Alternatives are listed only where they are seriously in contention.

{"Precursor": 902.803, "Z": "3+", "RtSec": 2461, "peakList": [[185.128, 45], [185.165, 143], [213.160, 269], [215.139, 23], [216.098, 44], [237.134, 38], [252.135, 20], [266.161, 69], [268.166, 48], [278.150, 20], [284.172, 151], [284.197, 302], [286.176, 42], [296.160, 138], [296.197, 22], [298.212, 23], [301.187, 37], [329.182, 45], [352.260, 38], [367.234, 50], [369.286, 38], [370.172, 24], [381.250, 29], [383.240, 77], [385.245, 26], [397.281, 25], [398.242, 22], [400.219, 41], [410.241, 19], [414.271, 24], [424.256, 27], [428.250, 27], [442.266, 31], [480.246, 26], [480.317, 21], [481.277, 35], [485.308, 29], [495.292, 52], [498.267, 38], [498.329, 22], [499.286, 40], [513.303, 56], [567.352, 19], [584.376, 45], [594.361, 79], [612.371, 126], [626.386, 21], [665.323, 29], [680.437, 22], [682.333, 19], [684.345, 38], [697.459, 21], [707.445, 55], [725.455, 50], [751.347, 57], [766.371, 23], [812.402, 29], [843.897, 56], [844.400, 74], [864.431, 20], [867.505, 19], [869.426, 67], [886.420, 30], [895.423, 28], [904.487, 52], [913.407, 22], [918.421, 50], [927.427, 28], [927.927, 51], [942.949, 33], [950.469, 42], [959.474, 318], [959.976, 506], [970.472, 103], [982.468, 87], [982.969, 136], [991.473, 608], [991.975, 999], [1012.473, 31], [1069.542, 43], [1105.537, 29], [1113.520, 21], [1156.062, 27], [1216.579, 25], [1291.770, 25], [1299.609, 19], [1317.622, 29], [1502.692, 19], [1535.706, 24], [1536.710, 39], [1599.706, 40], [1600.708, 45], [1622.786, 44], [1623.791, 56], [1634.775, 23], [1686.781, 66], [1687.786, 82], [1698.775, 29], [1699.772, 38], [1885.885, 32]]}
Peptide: VLALTGGLPPTPSGQTM(ox)VTGQWDVHK, probability 99%
Modified residues: oxidation on M17
Formula: C120H192N32O37S
Explained intensity: 76%
Bond coverage: 19 of 25
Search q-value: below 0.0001
Protein match: NADH-ubiquinone oxidoreductase-like protein (CTHT_0063510, G0SEF0)
Organism: Chaetomium thermophilum
Identified fragments: 185.17: a2 | 213.16: b2 | 216.10: internal-TGG | 266.16: y2-H2O | 268.17: internal-GLP | 278.15: internal-PPT-H2O | 284.17: y2 | 284.20: b3 | 286.18: internal-ALT | 296.16: internal-PPT | 298.21: internal-LAL | 329.18: internal-LTGG | 369.29: a4 | 370.17: internal-PSGQ | 383.24: y3 | 397.28: b4 | 480.25: internal-PPTPS | 480.32: b5-H2O | 498.27: y4 | 498.33: b5 | 584.38: a7 | 594.36: b7-H2O | 612.37: b7 | 684.35: y5 | 697.46: a8 | 707.45: b8-H2O | 725.46: b8 | 812.40: y6 | 843.90: y15(2+) | 844.40: y15(2+) iso1 | 869.43: y7 | 942.95: y17(2+) | 959.47: y18-CH4SO(2+) | 959.98: y18-CH4SO(2+) iso1 | 970.47: y8 | 982.47: y18-H2O(2+) | 982.97: y18-NH3(2+) | 991.47: y18(2+) | 991.98: y18(2+) iso1 | 1069.54: y9 | 1216.58: y10 | 1299.61: y11-H2O | 1317.62: y11 | 1502.69: y13 | 1622.79: y15-CH4SO | 1623.79: y15-CH4SO iso1 | 1686.78: y15 | 1687.79: y15 iso1

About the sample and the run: Organism of origin: Thermochaetoides thermophila. Recorded for this sample: material: purified mitochondrial complex I. Proteolysis: trypsin. Fragmentation by HCD; spectra measured on Orbitrap Fusion Lumos.